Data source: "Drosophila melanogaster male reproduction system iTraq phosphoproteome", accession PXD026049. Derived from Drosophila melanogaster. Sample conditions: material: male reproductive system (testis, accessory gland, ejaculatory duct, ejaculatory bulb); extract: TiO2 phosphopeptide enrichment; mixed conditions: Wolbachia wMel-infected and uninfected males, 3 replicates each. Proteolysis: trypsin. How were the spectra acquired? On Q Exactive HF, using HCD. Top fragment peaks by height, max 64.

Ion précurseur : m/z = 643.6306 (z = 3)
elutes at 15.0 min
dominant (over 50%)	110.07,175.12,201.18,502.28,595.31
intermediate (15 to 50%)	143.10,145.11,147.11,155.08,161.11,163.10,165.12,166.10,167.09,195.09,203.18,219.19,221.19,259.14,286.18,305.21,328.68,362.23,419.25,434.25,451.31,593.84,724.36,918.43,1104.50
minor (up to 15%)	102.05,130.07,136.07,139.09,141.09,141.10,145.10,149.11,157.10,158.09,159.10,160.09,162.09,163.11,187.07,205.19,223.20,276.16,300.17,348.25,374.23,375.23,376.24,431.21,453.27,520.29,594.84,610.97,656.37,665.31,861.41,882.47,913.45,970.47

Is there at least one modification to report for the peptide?
Yes. On the peptide: an iTRAQ 8-plex tag on the N-terminus and phosphorylation on T3.

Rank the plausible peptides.
(itraq8)-GGT(ph)PGAGEGHEGYVTR (0.99)

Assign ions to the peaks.
110.07 [immonium H], 502.28 [b3-H3PO4], 595.31 [y5], 175.12 [y1], 724.36 [y6], 362.23 [b1], 167.09 [internal GH-CO], 195.09 [internal GH], 918.43 [y8], 155.08 [internal PG], 1104.50 [y10], 259.14 [y2-NH3], 276.16 [y2], 102.05 [immonium E], 431.21 [y7^2], 136.07 [immonium Y], 861.41 [y7], 187.07 [internal GE], 375.23 [y3], 158.09 [y1-NH3], 665.31 [y13^2], 970.47 [b9-H3PO4], 913.45 [b8-H3PO4], 610.97 [p-H3PO4^3]